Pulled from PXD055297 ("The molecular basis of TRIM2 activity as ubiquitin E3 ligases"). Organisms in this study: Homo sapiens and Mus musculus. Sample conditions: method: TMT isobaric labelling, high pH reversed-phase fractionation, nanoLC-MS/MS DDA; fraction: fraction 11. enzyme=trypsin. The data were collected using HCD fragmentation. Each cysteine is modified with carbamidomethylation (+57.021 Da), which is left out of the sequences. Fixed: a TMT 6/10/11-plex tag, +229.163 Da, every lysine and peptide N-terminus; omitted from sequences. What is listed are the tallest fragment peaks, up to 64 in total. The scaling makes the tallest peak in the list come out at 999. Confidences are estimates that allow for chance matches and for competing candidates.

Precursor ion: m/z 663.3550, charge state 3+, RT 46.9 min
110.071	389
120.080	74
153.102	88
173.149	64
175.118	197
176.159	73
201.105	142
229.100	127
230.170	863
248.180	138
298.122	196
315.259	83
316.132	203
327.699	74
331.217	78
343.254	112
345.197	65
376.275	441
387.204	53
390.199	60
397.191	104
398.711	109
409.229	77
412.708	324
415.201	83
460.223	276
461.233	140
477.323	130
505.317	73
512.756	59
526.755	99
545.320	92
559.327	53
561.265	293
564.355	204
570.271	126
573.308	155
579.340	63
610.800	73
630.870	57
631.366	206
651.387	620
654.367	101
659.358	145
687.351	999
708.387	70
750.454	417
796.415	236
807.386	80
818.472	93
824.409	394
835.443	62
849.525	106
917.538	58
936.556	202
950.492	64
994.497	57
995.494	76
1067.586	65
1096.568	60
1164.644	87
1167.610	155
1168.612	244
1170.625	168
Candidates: {"DDINHPMSVVSSTK": "99%"}
Monoisotopic mass: 1987.0450 Da | Precursor mass error: -0.9 ppm | Intensity explained: 70% | Cleavages seen: 13 of 13 | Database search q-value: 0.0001 | Observed mass: 1987.043 Da
Fragment ions: 110.071 = immonium H | 201.105 = internal PM-CO | 229.100 = internal PM | 230.170 = tag ion | 298.122 = internal PMS-H2O | 316.132 = internal PMS | 345.197 = b1 | 376.275 = y1 | 412.708 = b5++ | 415.201 = internal PMSV | 460.223 = b2 | 461.233 = b6++ | 477.323 = y2 | 526.755 = b7++ | 561.265 = b8-H2O++ | 564.355 = y3 | 570.271 = b8++ | 573.308 = b3 | 610.800 = b9-H2O++ | 651.387 = y4 | 659.358 = a4 | 687.351 = b4 | 750.454 = y5 | 796.415 = a5 | 807.386 = b5-NH3 | 824.409 = b5 | 849.525 = y6 | 936.556 = y7 | 1164.644 = y9